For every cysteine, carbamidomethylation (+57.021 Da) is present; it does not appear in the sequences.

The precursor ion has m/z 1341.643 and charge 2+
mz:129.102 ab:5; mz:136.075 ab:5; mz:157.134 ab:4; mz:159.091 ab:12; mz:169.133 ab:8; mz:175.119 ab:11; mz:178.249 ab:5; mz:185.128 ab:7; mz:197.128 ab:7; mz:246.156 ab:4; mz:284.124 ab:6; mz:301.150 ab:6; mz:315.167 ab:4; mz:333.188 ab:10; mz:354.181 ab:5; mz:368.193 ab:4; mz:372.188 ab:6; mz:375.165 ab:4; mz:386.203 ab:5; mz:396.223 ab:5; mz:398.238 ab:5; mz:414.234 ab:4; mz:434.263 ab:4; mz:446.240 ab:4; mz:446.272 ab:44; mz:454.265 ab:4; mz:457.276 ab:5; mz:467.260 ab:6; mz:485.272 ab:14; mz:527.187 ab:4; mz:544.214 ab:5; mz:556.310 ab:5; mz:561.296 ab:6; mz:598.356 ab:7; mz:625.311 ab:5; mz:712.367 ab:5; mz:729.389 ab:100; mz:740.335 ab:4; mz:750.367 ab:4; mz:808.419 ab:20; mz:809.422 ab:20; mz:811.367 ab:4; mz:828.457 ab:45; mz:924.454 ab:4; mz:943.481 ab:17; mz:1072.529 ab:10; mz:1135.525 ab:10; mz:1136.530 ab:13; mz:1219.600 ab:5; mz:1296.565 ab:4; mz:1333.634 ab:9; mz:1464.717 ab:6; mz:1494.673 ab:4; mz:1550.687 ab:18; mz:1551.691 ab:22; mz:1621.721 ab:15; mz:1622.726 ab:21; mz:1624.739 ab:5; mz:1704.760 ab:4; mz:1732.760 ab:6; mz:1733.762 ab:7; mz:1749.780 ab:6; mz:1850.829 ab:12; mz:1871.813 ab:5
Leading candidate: LALSGGVAYTQAGCNFEDVPADLSAR
Chance of being right: 0.99
Modifications: only the fixed ones; Formula: C115H180N32O40S; Theoretical neutral mass: 2681.2755 Da; Explained intensity: 66%; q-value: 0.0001; Measured neutral mass: 2681.271 Da
Identified fragments: 175.119 = y1; 246.156 = y2; 333.188 = y3; 446.272 = y4; 561.296 = y5; 729.389 = y7; 828.457 = y8; 943.481 = y9; 1072.529 = y10; 1219.600 = y11; 1333.634 = y12; 1550.687 = y14; 1621.721 = y15; 811.367 = y15(2+); 1749.780 = y16; 1850.829 = y17; 185.128 = b2; 598.356 = b7; 712.367 = y7-NH3; 1732.760 = y16-NH3; 157.134 = a2; 169.133 = internal VP-CO; 197.128 = internal VP; 284.124 = internal PAD; 301.150 = internal TQA; 315.167 = internal LSGG; 136.075 = imm Y; 1551.691 = y14 iso1; 1622.726 = y15 iso1; 1733.762 = y16-NH3 iso1

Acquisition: This sample is of Prevotella intermedia ATCC 25611 = DSM 20706 origin. Sample conditions: strain: ATCC 25611. enzyme=trypsin. Recorded on Orbitrap Fusion Lumos.